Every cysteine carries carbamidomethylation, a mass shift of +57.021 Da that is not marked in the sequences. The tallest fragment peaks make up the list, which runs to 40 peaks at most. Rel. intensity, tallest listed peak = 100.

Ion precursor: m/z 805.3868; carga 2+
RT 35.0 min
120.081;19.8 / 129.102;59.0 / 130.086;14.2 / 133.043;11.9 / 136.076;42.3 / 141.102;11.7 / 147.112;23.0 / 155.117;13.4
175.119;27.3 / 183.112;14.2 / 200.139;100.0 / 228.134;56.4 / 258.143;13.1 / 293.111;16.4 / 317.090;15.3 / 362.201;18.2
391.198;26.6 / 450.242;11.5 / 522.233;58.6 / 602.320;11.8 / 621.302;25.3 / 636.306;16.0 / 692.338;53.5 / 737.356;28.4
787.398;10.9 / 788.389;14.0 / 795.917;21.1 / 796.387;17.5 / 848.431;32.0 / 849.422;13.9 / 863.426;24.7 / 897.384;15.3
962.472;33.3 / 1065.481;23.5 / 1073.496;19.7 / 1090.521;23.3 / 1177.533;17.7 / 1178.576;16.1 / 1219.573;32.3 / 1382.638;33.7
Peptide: NIYEQNGVAVCSQK (99%)
Modifications: only the fixed ones; Precursor mass error: +1.5 ppm
Labelled peaks: 147.112: y1, 362.201: y3, 522.233: y4, 621.302: y5, 692.338: y6, 848.431: y8, 962.472: y9, 1090.521: y10, 1219.573: y11, 1382.638: y12, 228.134: b2, 391.198: b3, 129.102: y1-H2O, 130.086: y1-NH3, 258.143: y2-NH3, 1073.496: y10-NH3, 200.139: a2, 796.387: prec-H2O++, 293.111: internal-YE, 133.043: C(cam) immonium, 136.076: Y immonium

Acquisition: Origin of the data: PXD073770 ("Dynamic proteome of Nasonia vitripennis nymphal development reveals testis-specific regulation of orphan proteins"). The sample was prepared from Nasonia vitripennis. Protein digestion was performed with trypsin. The spectra were recorded on Q Exactive HF.